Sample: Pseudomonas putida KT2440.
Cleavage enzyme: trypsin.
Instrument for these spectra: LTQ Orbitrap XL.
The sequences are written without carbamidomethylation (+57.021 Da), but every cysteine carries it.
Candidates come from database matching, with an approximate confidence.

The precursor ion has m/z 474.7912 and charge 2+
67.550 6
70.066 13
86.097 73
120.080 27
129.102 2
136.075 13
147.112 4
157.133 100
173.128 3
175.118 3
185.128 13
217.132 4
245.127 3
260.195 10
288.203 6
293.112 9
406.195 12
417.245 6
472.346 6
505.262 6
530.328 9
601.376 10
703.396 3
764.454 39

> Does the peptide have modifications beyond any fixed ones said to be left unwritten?
None.

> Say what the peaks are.
147.112: y1 | 260.195: y2 | 472.346: y4 | 764.454: y6 | 185.128: b2 | 129.102: y1-H2O | 157.133: a2 | 293.112: int(YE) | 406.195: int(IYE) | 505.262: int(YELV) | 86.097: L/I immonium | 136.075: Y immonium

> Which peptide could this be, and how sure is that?
1) AIYELVLK | firm

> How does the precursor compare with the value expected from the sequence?
Error in ppm: -1.4 (calculated m/z 474.7919).

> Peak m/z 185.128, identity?
That's b2 at m/z 185.128, in other words the first 2 residues (AI), charge 1+.